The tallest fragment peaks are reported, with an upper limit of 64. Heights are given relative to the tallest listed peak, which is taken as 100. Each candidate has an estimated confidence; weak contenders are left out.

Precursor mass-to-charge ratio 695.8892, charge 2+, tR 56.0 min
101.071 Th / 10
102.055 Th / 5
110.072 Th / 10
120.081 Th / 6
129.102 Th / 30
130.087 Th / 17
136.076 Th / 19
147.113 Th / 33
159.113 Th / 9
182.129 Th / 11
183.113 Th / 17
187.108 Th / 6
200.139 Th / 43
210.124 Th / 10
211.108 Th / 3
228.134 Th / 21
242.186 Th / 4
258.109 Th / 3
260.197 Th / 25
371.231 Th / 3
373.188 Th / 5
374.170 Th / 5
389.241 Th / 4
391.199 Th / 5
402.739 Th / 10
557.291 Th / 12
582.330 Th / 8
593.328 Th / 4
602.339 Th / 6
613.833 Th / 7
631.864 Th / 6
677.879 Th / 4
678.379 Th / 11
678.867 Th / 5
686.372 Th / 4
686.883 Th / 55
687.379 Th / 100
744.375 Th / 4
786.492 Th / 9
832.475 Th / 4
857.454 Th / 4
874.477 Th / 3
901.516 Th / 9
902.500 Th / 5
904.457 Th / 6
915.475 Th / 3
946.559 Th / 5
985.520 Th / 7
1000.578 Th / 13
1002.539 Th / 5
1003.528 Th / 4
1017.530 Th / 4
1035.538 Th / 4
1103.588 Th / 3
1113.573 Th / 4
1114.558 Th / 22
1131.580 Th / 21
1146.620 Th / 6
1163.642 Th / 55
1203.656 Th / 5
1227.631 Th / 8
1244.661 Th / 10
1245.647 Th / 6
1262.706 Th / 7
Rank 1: QVYVDRLQELK (prob. 99%)
PTMs: none | Precursor error: +1.6 ppm | Cleavages seen: 9 of 10 | Protein match: Heat shock 70 kDa protein 4L (Hspa4l, P48722) | Position in protein: 672-682 | Protein's organism: Mus musculus | Precursor neutral mass: 1389.764 Da
What each peak is: [(101.071, "a1"), (102.055, "immonium E"), (129.102, "y1-H2O"), (130.087, "y1-NH3"), (136.076, "immonium Y"), (147.113, "y1"), (200.139, "a2"), (210.124, "b2-H2O"), (211.108, "b2-NH3"), (228.134, "b2"), (242.186, "y2-H2O"), (258.109, "QE internal"), (260.197, "y2"), (371.231, "y3-H2O"), (373.188, "b3-H2O"), (374.170, "b3-NH3"), (389.241, "y3"), (391.199, "b3"), (557.291, "b9-H2O 2+"), (582.330, "y9 2+"), (613.833, "b10-H2O 2+"), (631.864, "y10 2+"), (686.883, "precursor-H2O 2+"), (687.379, "precursor-NH3 2+"), (744.375, "b6-NH3"), (786.492, "y6"), (857.454, "b7-NH3"), (874.477, "b7"), (901.516, "y7"), (985.520, "b8-NH3"), (1000.578, "y8"), (1002.539, "b8"), (1103.588, "a9"), (1113.573, "b9-H2O"), (1114.558, "b9-NH3"), (1131.580, "b9"), (1146.620, "y9-NH3"), (1163.642, "y9"), (1227.631, "b10-NH3"), (1244.661, "b10"), (1262.706, "y10")]

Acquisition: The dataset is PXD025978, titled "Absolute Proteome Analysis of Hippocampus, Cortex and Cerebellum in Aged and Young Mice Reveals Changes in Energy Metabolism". The biological material was derived from Mus musculus. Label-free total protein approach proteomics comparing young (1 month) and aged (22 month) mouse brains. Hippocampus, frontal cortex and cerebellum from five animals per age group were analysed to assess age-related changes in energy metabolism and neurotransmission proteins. The sample: strain: C57BL/10J; extract: SDS lysate, MED FASP LysC and trypsin digest. The peptides result from digestion with trypsin. Fragmentation: HCD; instrument: Q Exactive HF.